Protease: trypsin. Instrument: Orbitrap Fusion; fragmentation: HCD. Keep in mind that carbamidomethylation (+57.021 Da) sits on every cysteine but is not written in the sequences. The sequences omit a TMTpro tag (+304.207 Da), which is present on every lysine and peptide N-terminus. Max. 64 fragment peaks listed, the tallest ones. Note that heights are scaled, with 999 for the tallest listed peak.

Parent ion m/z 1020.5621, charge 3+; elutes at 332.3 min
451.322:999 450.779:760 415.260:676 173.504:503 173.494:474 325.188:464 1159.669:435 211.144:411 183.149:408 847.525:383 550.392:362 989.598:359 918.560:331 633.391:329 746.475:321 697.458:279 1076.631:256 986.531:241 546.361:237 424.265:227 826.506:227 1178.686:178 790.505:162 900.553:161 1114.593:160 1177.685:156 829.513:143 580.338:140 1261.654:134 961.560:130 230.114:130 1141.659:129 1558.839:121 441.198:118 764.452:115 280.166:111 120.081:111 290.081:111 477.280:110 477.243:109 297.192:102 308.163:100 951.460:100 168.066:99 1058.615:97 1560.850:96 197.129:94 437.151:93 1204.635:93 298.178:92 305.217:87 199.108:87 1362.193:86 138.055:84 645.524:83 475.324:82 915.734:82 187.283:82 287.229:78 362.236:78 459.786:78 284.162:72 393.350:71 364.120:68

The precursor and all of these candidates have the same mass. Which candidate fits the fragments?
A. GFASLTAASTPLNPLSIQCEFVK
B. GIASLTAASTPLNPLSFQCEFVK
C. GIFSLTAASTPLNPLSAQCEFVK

B
Matched b and y ions: 8 for A, 18 for B and 8 for C.

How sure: 0.99
Matched peaks:
451.322: y1
325.188: int. PLN
1159.669: b10-18
211.144: int. PL
183.149: int. PL-28
847.525: b6
550.392: y2
989.598: b8
918.560: b7
633.391: b4
746.475: b5
697.458: y3
1076.631: b9
986.531: y5
546.361: b3
826.506: y4
1178.686: b10 isotope
900.553: b7-18
1114.593: y6
1177.685: b10
829.513: b6-18
1261.654: y7
230.114: int. AAS
1558.839: y10
280.166: int. PLS-18
120.081: immonium F
290.081: int. CE
1058.615: b9-18
437.151: int. CEF
298.178: int. PLS
305.217: cleaved tag
199.108: int. TP
475.324: b2
362.236: b1